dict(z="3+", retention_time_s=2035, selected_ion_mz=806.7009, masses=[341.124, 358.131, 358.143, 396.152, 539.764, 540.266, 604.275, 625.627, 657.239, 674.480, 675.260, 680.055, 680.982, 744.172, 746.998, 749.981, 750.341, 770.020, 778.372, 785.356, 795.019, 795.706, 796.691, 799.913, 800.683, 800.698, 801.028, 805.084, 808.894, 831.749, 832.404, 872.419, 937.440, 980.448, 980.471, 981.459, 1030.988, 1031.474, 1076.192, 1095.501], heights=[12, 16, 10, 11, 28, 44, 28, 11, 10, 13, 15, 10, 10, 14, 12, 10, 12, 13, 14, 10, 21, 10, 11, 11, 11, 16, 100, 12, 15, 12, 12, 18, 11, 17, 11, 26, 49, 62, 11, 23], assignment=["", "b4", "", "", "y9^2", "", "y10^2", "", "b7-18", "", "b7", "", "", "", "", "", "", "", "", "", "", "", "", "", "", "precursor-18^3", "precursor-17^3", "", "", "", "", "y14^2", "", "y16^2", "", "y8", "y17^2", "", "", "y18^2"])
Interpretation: NGGETSEM[Oxidation]YLIQ[Deamidated]PEDSSKPYR (low)

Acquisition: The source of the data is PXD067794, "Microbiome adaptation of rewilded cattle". organism=Bos taurus. Sample details: material: feces; setting: rewilded free-ranging herd, forest and coastal foraging; extract: microbial cell protein, in-gel tryptic digest. Digested with trypsin. The experiment used timsTOF Pro as its mass spectrometer.